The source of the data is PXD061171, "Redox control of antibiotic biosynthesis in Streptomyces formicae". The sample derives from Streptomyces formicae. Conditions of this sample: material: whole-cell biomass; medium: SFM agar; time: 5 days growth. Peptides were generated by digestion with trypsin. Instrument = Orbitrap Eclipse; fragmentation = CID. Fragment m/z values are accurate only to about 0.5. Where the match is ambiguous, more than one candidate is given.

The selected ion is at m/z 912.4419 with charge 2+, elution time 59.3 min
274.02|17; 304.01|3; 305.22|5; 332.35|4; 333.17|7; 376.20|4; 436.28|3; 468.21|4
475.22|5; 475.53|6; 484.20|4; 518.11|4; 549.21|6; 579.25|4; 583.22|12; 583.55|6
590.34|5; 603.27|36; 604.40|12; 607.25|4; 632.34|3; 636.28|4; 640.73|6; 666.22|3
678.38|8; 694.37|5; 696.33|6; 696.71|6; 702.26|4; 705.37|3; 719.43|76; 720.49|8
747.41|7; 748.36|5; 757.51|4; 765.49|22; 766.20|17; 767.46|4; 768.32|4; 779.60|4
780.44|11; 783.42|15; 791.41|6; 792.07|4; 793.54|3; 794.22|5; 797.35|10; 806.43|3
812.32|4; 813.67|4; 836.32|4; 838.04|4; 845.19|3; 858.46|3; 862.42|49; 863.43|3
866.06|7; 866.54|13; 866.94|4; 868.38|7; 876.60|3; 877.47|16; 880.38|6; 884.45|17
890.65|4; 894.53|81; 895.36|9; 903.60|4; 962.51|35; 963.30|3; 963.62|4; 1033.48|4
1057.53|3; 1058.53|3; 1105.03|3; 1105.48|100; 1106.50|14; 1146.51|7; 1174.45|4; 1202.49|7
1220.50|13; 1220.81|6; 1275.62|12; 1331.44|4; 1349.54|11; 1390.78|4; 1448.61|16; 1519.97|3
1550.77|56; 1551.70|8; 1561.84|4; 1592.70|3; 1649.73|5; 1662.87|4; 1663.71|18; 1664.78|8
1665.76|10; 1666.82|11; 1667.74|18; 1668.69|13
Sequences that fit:
1. [+304.2071]-AVEDGADALEC[+57.0215]DVR (near certain, 99%)
PTMs: a TMTpro tag on the N-terminus and carbamidomethylation on C11
Elemental formula: C68[13C]7H123N19[15N]2O29S
Calculated mass: 1822.8692 Da
Bond coverage: 10 of 13
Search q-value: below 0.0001
Observed mass: 1822.869 Da
Fragment matches:
y10+	1105.48
b4+	719.43
b12+	1550.77
y7+	862.42
b7+	962.51
y2+	274.02
y13+	1448.61
y10+ 13C	1106.50
y11+	1220.50
b3+	604.40
b10+	1275.62
y12+	1349.54
b12+ 13C	1551.70
y5+	678.38
b4+ 13C	720.49
b9+	1146.51
y11-H2O+	1202.49
y6+	791.41
y4+	549.21
b13+	1649.73
b2+	475.22
b8+	1033.48
b1+	376.20
y7+ 13C	863.43